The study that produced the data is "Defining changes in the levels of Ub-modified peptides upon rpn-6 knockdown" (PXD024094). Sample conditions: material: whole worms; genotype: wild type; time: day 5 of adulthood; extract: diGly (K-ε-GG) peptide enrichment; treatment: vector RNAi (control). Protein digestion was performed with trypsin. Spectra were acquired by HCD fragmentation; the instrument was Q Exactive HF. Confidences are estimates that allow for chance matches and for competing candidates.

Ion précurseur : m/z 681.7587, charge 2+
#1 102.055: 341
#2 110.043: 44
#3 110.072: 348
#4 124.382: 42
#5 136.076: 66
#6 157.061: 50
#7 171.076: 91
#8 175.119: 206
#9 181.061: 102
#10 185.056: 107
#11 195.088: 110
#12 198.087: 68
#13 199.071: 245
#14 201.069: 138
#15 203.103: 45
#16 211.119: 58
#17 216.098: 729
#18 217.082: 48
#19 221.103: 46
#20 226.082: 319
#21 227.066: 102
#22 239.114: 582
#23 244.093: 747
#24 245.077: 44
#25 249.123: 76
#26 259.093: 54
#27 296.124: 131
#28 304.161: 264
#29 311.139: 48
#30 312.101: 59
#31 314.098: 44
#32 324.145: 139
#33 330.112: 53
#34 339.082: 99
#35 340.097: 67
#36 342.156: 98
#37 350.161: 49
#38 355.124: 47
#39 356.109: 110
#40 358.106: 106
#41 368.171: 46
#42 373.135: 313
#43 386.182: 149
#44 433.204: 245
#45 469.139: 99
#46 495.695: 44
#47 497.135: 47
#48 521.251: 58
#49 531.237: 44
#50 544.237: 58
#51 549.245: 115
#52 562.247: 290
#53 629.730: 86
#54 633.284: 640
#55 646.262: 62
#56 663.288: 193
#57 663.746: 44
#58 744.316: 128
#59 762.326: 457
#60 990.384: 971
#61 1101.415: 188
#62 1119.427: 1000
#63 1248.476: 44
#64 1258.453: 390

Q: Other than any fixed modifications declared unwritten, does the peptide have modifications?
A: Yep: N-ethylmaleimide on C4.

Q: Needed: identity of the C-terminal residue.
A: Residue: arginine (R).

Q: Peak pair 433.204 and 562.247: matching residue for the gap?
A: Delta = 129.043; match: glutamate (E) (residue mass 129.043).

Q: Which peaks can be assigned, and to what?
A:
102.06 → immonium E
175.12 → y1
216.10 → a2
226.08 → b2-H2O
227.07 → b2-NH3
244.09 → b2
259.09 → internal EE
304.16 → y2
330.11 → internal EC(+125.05)-CO
340.10 → internal EC(+125.05)-H2O
355.12 → b3-H2O
356.11 → b3-NH3
358.11 → internal EC(+125.05)
373.14 → b3
433.20 → y3
495.70 → y7++
544.24 → y4-H2O
562.25 → y4
633.28 → y5
744.32 → y6-H2O
762.33 → y6
990.38 → y7
1101.42 → y8-H2O
1119.43 → y8
1248.48 → y9

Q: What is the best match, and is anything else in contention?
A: NEEC(+125.05)EAEEER (secure, 99%)

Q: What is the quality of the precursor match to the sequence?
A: From the calculated m/z, 681.7593, an error of -0.9 ppm follows.

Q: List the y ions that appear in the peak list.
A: y1, y2, y3, y4, y5, y6, y7, y8 and y9.